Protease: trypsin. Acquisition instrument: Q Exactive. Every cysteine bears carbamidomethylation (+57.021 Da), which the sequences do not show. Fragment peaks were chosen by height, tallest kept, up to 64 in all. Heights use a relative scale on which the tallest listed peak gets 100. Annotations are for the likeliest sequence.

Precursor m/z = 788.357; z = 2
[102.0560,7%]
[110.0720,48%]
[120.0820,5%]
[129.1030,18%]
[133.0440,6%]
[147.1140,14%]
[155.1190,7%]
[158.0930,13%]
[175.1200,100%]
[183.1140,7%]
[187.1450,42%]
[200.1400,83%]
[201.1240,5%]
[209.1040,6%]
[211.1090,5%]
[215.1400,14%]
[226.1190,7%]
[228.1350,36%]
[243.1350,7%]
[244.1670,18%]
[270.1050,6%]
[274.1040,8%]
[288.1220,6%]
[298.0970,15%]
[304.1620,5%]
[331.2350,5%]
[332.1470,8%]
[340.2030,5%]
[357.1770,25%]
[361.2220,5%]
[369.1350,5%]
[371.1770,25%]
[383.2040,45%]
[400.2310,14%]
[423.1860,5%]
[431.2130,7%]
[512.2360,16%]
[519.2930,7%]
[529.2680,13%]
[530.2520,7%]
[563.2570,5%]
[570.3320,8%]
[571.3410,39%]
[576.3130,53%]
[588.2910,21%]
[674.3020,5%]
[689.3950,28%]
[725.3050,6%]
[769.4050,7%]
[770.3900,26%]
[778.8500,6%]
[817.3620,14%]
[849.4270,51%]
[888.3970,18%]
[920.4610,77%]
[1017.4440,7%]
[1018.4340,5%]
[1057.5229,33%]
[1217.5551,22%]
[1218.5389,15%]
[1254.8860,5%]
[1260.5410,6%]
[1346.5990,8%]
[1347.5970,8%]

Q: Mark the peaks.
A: {"y1+": 175.1200, "imm(H)": 110.0720, "a2+": 187.1450, "y4+": 588.2910, "y7+": 888.3970, "y6+": 817.3620, "b2+": 215.1400, "y1-NH3+": 158.0930, "y8+": 1017.4440, "imm(E)": 102.0560, "y10+": 1260.5410, "imm(F)": 120.0820, "y2+": 304.1620}

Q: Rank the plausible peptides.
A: TLTNEEANDFHER
Assignment confidence: confident

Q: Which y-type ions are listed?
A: y1, y2, y4, y6, y7, y8 and y10.